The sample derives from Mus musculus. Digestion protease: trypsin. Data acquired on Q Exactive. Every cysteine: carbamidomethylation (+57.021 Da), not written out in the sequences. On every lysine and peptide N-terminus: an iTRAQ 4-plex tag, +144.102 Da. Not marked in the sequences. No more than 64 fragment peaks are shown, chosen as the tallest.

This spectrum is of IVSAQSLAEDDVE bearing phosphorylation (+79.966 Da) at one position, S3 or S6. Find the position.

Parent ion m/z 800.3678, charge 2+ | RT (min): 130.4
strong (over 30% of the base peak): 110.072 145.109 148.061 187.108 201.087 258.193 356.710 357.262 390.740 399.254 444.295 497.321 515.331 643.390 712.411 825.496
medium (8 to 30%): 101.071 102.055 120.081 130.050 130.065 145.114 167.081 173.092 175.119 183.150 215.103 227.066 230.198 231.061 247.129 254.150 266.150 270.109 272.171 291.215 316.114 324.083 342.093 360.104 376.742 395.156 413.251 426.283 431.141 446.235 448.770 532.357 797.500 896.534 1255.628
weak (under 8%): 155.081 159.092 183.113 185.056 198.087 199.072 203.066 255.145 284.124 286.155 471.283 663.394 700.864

Modification site S6, peptide IVSAQS(ph)LAEDDVE. For b3+ at 444.295, b4+ at 515.331 and b5+ at 643.390, S6 gives a match and placement on S3 gives none.

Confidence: 0.99
Ions assigned: y1+ (148.061) | y2+ (247.129) | b1+ (258.193) | b2+ (357.262) | b3+ (444.295) | b4+ (515.331) | b5+ (643.390) | y1-H2O+ (130.050) | b3-H2O+ (426.283) | b4-H2O+ (497.321) | b6-H3PO4+ (712.411) | b7-H3PO4+ (825.496) | b8-H3PO4+ (896.534) | b11-H3PO4+ (1255.628) | a1+ (230.198) | AED internal (316.114) | EDD-H2O internal (342.093) | EDD internal (360.104) | AEDD internal (431.141) | Imm-Q (101.071) | Imm-E (102.055) | cleaved tag (145.109)